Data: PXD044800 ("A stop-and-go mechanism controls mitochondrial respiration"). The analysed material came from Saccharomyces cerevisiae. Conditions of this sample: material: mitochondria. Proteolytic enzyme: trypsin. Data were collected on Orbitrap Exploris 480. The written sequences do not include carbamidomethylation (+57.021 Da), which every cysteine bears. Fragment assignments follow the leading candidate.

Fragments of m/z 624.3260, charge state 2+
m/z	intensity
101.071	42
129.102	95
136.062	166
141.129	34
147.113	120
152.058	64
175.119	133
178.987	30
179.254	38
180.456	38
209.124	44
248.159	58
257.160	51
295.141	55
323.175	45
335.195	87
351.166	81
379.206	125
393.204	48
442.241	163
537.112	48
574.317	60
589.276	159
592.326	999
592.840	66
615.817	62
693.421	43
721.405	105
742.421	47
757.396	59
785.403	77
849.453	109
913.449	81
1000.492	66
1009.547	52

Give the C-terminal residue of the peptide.
Lysine, K.

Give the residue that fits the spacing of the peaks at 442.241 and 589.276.
The two peaks differ by 147.035; this matches methionine (M) with oxidation, residue mass 147.035.

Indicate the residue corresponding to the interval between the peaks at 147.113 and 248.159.
The separation is 101.046, consistent with threonine (T) at residue mass 101.048.

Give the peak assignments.
- y1 +K, 147.113
- y2 +T, 248.159
- y3 +S, 335.195
- b4, 442.241
- b5 +M[Oxidation], 589.276
- b5 2+, 295.141
- b7 +PV, 785.403
- b7 2+, 393.204
- b8 +Q, 913.449
- b9 +S, 1000.492
- y1-H2O, 129.102
- b7-CH4SO, 721.405
- precursor-CH4SO 2+, 592.326
- precursor-NH3 2+, 615.817
- immonium Q, 101.071

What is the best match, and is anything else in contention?
RGLDM[Oxidation]PVQSTK [99%]

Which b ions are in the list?
b4, b5, b7, b8 and b9.

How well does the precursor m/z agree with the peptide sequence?
Calculated m/z 624.3243 implies an error of +2.8 ppm.